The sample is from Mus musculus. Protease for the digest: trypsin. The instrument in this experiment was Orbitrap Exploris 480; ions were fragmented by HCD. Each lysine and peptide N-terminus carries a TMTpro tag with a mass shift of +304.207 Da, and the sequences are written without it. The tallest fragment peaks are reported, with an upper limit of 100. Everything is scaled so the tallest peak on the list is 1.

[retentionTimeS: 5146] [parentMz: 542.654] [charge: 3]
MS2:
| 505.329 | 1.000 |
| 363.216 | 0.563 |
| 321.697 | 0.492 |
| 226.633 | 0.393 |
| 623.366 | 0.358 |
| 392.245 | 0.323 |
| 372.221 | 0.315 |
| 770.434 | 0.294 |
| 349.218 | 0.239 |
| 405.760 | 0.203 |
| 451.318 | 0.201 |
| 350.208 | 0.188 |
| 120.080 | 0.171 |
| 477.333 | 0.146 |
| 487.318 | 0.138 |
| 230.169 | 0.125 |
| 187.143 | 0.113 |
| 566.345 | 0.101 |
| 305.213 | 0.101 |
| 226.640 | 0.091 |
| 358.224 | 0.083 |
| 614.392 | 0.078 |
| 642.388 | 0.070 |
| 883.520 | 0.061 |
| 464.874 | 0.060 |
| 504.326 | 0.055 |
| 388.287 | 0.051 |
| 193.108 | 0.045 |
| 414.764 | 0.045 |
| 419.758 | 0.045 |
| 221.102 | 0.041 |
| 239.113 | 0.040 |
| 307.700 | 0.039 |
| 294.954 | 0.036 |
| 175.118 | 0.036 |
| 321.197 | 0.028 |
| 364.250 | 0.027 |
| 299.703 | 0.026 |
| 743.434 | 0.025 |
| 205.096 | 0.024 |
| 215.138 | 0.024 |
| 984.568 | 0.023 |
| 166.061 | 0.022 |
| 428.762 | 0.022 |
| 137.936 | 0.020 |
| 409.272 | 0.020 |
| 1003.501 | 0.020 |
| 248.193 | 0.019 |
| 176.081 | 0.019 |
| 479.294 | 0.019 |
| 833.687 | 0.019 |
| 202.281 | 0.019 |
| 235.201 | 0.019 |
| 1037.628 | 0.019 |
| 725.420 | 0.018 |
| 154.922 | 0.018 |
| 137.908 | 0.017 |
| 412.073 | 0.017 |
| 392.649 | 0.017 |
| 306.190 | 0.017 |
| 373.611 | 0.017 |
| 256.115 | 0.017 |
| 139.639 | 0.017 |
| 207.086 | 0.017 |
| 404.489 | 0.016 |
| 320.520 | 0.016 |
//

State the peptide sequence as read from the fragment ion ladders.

The uncharged mass of the precursor at m/z 542.654 (3+) is 1624.940 Da.

y series, C-terminal residue first, counted from water plus a proton (19.018):
y1 451.318: +432.300 = K(+304.21)
y2 566.345: +115.027 = D
y3 623.366: +57.021 = G
y4 770.434: +147.068 = F
y5 883.520: +113.086 = L/I
y6 984.568: +101.048 = T
Subtract the last y ion from the whole peptide (MH+): 641.38 = a gap of unknown composition

Reading the b ions from the N-terminus, with a proton (1.007) as the start:
b1 392.245: +391.238 = S with the terminal +304.21
b2 505.329: +113.084 = L/I
b3 642.388: +137.059 = H
b4 743.434: +101.046 = T

The peptide that matches is SLHTLFGDK, with a calculated mass of 1624.943 Da. The ladders do not distinguish L from I.

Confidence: near certain
Ion assignments: imm. F 120.08 | internal TL-CO 187.14 | internal FG 205.10 | internal TL 215.14 | internal HT-H2O 221.10 | internal HT 239.11 | cleaved tag 305.21 | b3²⁺ 321.70 | b4-H2O²⁺ 363.22 | a1 364.25 | b4²⁺ 372.22 | b1 392.25 | b5-H2O²⁺ 419.76 | b5²⁺ 428.76 | y1 451.32 | a2 477.33 | b2-H2O 487.32 | b2 505.33 | y2 566.35 | a3 614.39 | y3 623.37 | b3 642.39 | b4-H2O 725.42 | b4 743.43 | y4 770.43 | y5 883.52 | y6 984.57